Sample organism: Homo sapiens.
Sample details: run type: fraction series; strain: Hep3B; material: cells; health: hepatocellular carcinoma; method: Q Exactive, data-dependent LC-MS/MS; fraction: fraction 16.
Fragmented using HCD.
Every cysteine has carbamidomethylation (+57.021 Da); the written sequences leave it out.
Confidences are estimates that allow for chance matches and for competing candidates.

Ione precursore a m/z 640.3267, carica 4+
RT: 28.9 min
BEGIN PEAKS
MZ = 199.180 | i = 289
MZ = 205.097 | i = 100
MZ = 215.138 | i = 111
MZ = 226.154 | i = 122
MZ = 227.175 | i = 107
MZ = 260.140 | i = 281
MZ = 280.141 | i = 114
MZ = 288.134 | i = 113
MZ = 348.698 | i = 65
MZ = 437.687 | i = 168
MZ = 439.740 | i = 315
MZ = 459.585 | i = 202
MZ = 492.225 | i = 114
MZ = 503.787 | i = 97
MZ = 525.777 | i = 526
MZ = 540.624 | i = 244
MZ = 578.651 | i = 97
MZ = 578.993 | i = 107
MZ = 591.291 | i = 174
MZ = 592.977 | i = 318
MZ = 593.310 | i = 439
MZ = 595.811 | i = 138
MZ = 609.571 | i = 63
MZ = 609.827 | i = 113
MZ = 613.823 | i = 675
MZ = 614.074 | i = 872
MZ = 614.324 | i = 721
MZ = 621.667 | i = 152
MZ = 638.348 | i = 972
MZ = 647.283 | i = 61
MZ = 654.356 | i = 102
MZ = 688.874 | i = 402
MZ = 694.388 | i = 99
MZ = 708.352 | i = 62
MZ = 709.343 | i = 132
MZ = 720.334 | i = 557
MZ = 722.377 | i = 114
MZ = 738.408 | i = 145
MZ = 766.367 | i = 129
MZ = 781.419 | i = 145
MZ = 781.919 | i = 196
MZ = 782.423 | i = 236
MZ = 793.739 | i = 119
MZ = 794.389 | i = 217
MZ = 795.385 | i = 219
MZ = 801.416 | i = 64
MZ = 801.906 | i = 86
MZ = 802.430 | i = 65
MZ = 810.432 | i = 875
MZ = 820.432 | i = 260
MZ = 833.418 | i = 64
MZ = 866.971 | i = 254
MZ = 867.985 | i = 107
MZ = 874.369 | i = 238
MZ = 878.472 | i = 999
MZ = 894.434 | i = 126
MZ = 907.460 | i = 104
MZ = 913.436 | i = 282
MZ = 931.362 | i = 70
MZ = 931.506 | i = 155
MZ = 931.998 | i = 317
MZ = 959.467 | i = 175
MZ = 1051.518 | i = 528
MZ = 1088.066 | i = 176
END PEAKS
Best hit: [Acetyl]-M[Oxidation]GFGFVEIGSVTPKPQEGNPRPR
Estimated confidence: secure
Modifications: acetylation on the N-terminus and oxidation on M1
Chemical formula: C113H176N32O34S
Calculated mass: 2557.2747 Da
Bond coverage: 12 of 22
Source protein: Dihydroorotate dehydrogenase (quinone), mitochondrial (DHODH, Q02127)
Position in protein: 110-132
Taxon: Homo sapiens
Neutral mass: 2557.278 Da
Stretches of unproven order: M1-F3, G4-F5, P13-K14, P15-E17, G18-P22
Annotated peaks:
BEGIN PEAKS
MZ = 199.180 | i = 289 | label = none
MZ = 205.097 | i = 100 | label = none
MZ = 215.138 | i = 111 | label = none
MZ = 226.154 | i = 122 | label = none
MZ = 227.175 | i = 107 | label = none
MZ = 260.140 | i = 281 | label = none
MZ = 280.141 | i = 114 | label = none
MZ = 288.134 | i = 113 | label = none
MZ = 348.698 | i = 65 | label = y6^2
MZ = 437.687 | i = 168 | label = none
MZ = 439.740 | i = 315 | label = none
MZ = 459.585 | i = 202 | label = y12^3
MZ = 492.225 | i = 114 | label = none
MZ = 503.787 | i = 97 | label = none
MZ = 525.777 | i = 526 | label = y9^2
MZ = 540.624 | i = 244 | label = y15^3
MZ = 578.651 | i = 97 | label = none
MZ = 578.993 | i = 107 | label = none
MZ = 591.291 | i = 174 | label = none
MZ = 592.977 | i = 318 | label = none
MZ = 593.310 | i = 439 | label = none
MZ = 595.811 | i = 138 | label = none
MZ = 609.571 | i = 63 | label = none
MZ = 609.827 | i = 113 | label = none
MZ = 613.823 | i = 675 | label = none
MZ = 614.074 | i = 872 | label = none
MZ = 614.324 | i = 721 | label = none
MZ = 621.667 | i = 152 | label = none
MZ = 638.348 | i = 972 | label = y11^2
MZ = 647.283 | i = 61 | label = none
MZ = 654.356 | i = 102 | label = y18^3
MZ = 688.874 | i = 402 | label = y12^2
MZ = 694.388 | i = 99 | label = none
MZ = 708.352 | i = 62 | label = none
MZ = 709.343 | i = 132 | label = none
MZ = 720.334 | i = 557 | label = none
MZ = 722.377 | i = 114 | label = y20^3
MZ = 738.408 | i = 145 | label = y13^2
MZ = 766.367 | i = 129 | label = none
MZ = 781.419 | i = 145 | label = none
MZ = 781.919 | i = 196 | label = y14^2
MZ = 782.423 | i = 236 | label = y14^2 iso1
MZ = 793.739 | i = 119 | label = none
MZ = 794.389 | i = 217 | label = b15-H2O^2
MZ = 795.385 | i = 219 | label = b22^3
MZ = 801.416 | i = 64 | label = y15-H2O^2
MZ = 801.906 | i = 86 | label = y15-NH3^2
MZ = 802.430 | i = 65 | label = none
MZ = 810.432 | i = 875 | label = y15^2
MZ = 820.432 | i = 260 | label = none
MZ = 833.418 | i = 64 | label = none
MZ = 866.971 | i = 254 | label = y16^2
MZ = 867.985 | i = 107 | label = none
MZ = 874.369 | i = 238 | label = none
MZ = 878.472 | i = 999 | label = none
MZ = 894.434 | i = 126 | label = none
MZ = 907.460 | i = 104 | label = none
MZ = 913.436 | i = 282 | label = none
MZ = 931.362 | i = 70 | label = none
MZ = 931.506 | i = 155 | label = y17^2
MZ = 931.998 | i = 317 | label = none
MZ = 959.467 | i = 175 | label = none
MZ = 1051.518 | i = 528 | label = none
MZ = 1088.066 | i = 176 | label = none
END PEAKS